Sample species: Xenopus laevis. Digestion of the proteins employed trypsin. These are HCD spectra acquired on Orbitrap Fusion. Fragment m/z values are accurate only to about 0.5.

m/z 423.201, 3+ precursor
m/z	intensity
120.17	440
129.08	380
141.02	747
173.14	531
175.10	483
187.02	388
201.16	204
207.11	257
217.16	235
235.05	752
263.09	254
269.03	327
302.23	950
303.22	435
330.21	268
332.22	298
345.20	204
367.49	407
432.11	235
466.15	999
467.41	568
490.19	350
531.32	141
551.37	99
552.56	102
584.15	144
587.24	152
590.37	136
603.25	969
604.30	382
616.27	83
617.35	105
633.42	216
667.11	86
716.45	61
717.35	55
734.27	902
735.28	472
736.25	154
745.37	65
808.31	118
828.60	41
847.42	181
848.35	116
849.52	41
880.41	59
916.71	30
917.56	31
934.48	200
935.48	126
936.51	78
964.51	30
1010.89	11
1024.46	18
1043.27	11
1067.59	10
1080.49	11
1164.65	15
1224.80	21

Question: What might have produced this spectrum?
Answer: ADFSIMHYAGR
Reliability: 99%

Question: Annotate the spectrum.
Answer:
120.17  imm. F
175.10  y1
187.02  b2
302.23  y5^2
367.49  y6^2
466.15  y4
467.41  y8^2
603.25  y5
604.30  y5 isotope
734.27  y6
735.28  y6 isotope
847.42  y7
848.35  y7 isotope
934.48  y8
935.48  y8 isotope

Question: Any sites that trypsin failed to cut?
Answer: Missed cleavages: none.